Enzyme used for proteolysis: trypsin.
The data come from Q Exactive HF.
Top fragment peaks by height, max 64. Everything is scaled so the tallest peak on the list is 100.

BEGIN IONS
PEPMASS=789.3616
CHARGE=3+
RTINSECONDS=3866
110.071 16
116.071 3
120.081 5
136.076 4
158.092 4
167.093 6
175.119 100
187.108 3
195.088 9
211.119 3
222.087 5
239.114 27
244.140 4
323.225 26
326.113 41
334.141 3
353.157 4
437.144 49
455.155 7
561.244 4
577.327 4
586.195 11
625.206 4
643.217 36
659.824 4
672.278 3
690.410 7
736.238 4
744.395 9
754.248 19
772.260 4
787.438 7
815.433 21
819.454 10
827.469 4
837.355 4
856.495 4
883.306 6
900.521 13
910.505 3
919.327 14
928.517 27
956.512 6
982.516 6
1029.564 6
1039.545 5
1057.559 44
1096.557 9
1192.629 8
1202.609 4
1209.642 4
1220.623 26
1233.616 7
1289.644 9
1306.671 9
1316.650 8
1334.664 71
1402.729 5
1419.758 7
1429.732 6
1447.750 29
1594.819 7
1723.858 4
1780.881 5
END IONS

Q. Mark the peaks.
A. {"y1": 175.119, "y2": 326.113, "y3": 455.155, "y4": 586.195, "y5": 643.217, "y6": 772.260, "y7": 919.327, "b4": 744.395, "b5": 815.433, "b6": 928.517, "b7": 1057.559, "b8": 1220.623, "b9": 1334.664, "b10": 1447.750, "b11": 1594.819, "b12": 1723.858, "b13": 1780.881, "y1-NH3": 158.092, "y3-H2O": 437.144, "y5-H2O": 625.206, "y6-H2O": 754.248, "b6-H2O": 910.505, "b7-H2O": 1039.545, "b8-H2O": 1202.609, "b9-H2O": 1316.650, "b10-H2O": 1429.732, "a5": 787.438, "a6": 900.521, "a7": 1029.564, "a8": 1192.629, "a9": 1306.671, "a10": 1419.758, "int. FEG": 334.141, "Imm-H": 110.071, "Imm-F": 120.081, "Imm-Y": 136.076}

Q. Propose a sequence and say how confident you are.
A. [+304.2071]-THNSALEYNIFEGMEC[+47.9847]R - good

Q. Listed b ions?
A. b4, b5, b6, b7, b8, b9, b10, b11, b12 and b13.